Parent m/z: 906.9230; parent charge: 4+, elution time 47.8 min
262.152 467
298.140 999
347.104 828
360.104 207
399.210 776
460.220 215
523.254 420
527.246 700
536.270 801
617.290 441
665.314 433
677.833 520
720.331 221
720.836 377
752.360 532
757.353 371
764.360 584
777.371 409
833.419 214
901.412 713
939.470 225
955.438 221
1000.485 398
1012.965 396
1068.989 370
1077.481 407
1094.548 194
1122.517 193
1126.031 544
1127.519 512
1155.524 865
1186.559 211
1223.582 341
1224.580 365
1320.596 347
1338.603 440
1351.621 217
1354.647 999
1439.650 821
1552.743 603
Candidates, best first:
1. TQPAEPQYASELGVEDEDILTDEQSTLEHHSR | firm, 99%
Modifications: none; Formula: C152H234N42O61; Calculated monoisotopic mass: 3623.6500 Da; Matched intensity: 67%; Backbone bonds with an ion: 16 of 31; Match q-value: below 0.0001; Organism: Mus musculus; Observed mass: 3623.663 Da
Fragment annotation: internal-PAE 298.14 | b13-H2O 1354.65 | y20 2+ 1155.52 | y12 1439.65 | y4 536.27 | y3 399.21 | b5 527.25 | y13 1552.74 | b7 752.36 | y2 262.15 | y11 1338.60 | y5 665.31 | internal-PAEPQ 523.25 | y18 2+ 1077.48 | y17 2+ 1012.97 | y12 2+ isotope 720.84 | y18-NH3 2+ 1068.99 | y10 isotope 1224.58 | y11-H2O 1320.60 | y10 1223.58 | y16 2+ 955.44 | y12 2+ 720.33 | internal-PQYA 460.22 | y14 2+ 833.42 | internal-DED 360.10 | y9 1094.55

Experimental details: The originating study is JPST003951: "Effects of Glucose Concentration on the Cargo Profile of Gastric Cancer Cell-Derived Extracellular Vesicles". Sample origin: Mus musculus. EVs isolated from conditioned media of GAN-KP cells; proteins analysed by LC-MS/MS on a Q Exactive and searched against SwissProt Mus musculus. Sample conditions: strain: GAN-KP gastric cancer cells; material: extracellular vesicles from conditioned medium. Protein cleavage by trypsin. The peptides were measured on Q Exactive.